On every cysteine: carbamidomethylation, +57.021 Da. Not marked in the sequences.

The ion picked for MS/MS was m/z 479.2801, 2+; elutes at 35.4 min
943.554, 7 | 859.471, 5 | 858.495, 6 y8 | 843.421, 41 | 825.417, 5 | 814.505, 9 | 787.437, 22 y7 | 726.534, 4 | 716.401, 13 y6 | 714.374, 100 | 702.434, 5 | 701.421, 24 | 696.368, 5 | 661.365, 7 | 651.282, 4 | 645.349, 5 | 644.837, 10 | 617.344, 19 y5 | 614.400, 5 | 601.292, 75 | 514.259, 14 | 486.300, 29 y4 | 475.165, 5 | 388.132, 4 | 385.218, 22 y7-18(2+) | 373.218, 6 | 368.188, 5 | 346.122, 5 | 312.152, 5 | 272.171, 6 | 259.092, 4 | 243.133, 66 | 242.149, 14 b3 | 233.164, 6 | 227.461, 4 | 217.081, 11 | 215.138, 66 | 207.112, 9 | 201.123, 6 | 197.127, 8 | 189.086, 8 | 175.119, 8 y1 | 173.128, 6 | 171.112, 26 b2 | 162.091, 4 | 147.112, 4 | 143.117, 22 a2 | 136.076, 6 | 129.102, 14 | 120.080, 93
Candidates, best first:
#1 VAAVMPTLR (confidence 99%)
PTMs: none
Elemental formula: C42H76N12O11S
Mass error: -2.2 ppm
Protein: Thymidylate kinase (dtmk-1, Q22018)
Position in protein: 170-178
Precursor neutral mass: 956.546 Da
Order taken from the database: P6-L8

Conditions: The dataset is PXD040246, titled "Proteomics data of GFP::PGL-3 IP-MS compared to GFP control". Source organism: Caenorhabditis elegans. Experimental condition: material: embryos; treatment: heat stress (26 °C); extract: GFP-Trap immunoprecipitation. Enzyme: trypsin. These are HCD spectra acquired on Orbitrap Exploris 480.